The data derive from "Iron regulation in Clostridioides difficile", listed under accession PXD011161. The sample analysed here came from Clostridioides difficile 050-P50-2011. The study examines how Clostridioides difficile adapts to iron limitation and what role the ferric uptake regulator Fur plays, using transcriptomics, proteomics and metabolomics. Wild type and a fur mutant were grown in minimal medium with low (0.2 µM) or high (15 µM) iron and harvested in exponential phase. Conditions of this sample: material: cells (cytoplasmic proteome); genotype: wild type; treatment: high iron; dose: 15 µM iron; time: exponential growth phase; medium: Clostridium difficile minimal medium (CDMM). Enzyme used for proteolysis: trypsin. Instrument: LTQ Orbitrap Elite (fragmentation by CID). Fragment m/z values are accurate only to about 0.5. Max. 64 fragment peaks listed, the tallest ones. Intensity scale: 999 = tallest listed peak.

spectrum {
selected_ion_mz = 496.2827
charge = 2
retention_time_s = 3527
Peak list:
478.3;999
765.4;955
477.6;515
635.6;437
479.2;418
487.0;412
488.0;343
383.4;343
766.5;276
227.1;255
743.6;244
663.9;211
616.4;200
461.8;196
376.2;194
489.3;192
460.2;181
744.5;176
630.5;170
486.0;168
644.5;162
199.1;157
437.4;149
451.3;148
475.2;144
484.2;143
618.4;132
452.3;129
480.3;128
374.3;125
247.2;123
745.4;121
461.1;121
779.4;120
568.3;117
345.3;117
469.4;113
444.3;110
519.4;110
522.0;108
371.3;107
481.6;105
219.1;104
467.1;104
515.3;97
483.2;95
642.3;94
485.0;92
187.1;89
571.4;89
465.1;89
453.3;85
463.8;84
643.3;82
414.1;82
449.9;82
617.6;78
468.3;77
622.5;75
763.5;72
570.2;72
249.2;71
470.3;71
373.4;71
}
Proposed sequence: LLFEISNR (confidence 95%)
Mods: none | Molecular formula: C45H74N12O13 | Theoretical neutral mass: 990.5498 Da | Error: +1.0 ppm | Explained intensity: 28% | Bond coverage: 4 of 7 | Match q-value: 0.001
Annotation: a2+ at 199.1; b2+ at 227.1; b3+ at 374.3; y3+ at 376.2; y6++ at 383.4; precursor-H2O++ at 487.0; y4+ at 489.3; b5+ at 616.4; y5+ at 618.4; y6+ at 765.4; y6+ isotope at 766.5